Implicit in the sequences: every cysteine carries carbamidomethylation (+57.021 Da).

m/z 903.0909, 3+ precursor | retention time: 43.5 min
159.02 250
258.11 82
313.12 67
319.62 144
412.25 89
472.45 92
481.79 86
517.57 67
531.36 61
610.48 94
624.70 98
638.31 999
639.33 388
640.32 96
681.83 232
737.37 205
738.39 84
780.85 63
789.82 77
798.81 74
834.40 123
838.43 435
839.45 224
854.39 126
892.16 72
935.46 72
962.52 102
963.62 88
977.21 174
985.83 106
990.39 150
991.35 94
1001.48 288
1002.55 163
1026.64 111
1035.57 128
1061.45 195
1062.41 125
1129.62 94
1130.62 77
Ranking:
- R[+10.0083]K[+8.0142]EDDGDGVAWDSEQYTVPEVQR[+10.0083]	99%
Chemical formula: C95[13C]18H171N23[15N]10O43
Share of listed intensity explained: 82%
Protein: 3-isopropylmalate dehydrogenase (LEU2, P04173)
Residues: 147-169
Precursor neutral mass: 2706.251 Da
Order taken from the database: R1-D7, G8-V9, S13-E14, P19-E20, Q22-R23
Fragment annotation: 159.02 W immonium; 313.12 y2; 319.62 y5^2; 412.25 y3; 531.36 b10^2; 624.70 b11^2; 638.31 y5; 639.33 y5 M+1; 681.83 b12^2; 737.37 y6; 738.39 y6 M+1; 780.85 b14-18^2; 789.82 b14^2; 834.40 b7; 838.43 y7; 839.45 y7 M+1; 935.46 b16^2; 985.83 b17^2 or y17-18^2; 990.39 b9; 991.35 b9 M+1; 1001.48 y8; 1002.55 y8 M+1; 1026.64 b18-18^2; 1035.57 b18^2; 1061.45 b10; 1062.41 b10 M+1; 1129.62 y9; 1130.62 y9 M+1

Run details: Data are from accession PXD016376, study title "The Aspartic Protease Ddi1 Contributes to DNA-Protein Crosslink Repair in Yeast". Sample: Saccharomyces cerevisiae. Experimental condition: material: chromatin fraction. Digestion protease: trypsin. Which instrument and fragmentation? Orbitrap Fusion and HCD. Expect fragment mass errors of up to 0.5 m/z.